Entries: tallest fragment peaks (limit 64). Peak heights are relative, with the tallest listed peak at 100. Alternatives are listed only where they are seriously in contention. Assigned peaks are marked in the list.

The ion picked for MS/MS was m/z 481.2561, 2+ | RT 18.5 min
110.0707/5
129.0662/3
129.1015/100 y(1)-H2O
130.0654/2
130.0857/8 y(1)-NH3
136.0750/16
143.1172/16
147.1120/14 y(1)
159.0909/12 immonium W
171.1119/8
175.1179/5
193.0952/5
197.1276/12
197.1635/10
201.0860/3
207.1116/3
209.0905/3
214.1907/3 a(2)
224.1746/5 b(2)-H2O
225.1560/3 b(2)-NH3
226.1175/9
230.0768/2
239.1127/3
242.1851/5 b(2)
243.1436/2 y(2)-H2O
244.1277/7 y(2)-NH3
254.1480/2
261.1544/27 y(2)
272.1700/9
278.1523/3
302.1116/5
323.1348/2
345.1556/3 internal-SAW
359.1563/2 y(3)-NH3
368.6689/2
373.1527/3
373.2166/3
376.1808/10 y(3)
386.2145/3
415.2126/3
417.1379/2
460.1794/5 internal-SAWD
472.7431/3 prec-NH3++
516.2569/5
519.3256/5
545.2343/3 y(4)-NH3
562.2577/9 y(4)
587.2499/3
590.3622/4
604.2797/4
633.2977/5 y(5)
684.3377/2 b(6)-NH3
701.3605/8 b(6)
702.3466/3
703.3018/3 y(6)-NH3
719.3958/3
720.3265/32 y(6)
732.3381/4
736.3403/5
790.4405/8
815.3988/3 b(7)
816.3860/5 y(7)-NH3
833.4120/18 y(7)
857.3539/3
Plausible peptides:
1. KLSAWDNK [secure]
Modifications: none; Precursor error: -5.4 ppm; Share of listed intensity explained: 61%; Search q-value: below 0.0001; Measured neutral mass: 960.498 Da; Order taken from the database: none

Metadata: The protease here was trypsin. How were the spectra acquired? On Orbitrap Exploris 480, using HCD.